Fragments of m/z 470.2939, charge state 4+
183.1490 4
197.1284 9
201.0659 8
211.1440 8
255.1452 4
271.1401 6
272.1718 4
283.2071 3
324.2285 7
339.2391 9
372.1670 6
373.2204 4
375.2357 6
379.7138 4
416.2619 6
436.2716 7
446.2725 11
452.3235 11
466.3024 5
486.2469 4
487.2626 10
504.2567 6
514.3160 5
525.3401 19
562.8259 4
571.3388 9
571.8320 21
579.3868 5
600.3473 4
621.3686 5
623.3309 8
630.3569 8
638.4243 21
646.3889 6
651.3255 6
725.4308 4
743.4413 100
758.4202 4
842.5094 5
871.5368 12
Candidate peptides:
1. SVKPLIVNGVKPSIATVR (confidence 99%)
Modified residues: none; Theoretical neutral mass: 1877.1462 Da; Precursor mass error: +0.1 ppm; Bond coverage: 9 of 17; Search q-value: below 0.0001; Protein: Phosphate-binding protein (CT0895, Q8KDZ9); Organism: Chlorobaculum tepidum; Observed mass: 1877.146 Da; Order not shown by the fragments: S1-L5, G9-V10, S13-I14, T16-R18
Marked peaks:
743.44 y7
638.42 b6
525.34 b5
871.54 y8
446.27 y4
452.32 internal KPLI
339.24 internal KPL
571.34 y11^2
211.14 internal PL
436.27 y8^2
324.23 internal PLI
271.14 internal VNG
375.24 y3
646.39 y6
514.32 y10^2
562.83 y11-NH3^2
183.15 internal PL-CO
725.43 y7-H2O

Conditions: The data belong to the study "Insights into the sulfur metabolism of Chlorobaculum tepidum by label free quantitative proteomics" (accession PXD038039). The sample originates from Chlorobaculum tepidum TLS. Sample conditions: material: whole cell lysate; time: 40 hours post incubation. Digestion of the proteins employed trypsin. Ion dissociation was performed by HCD.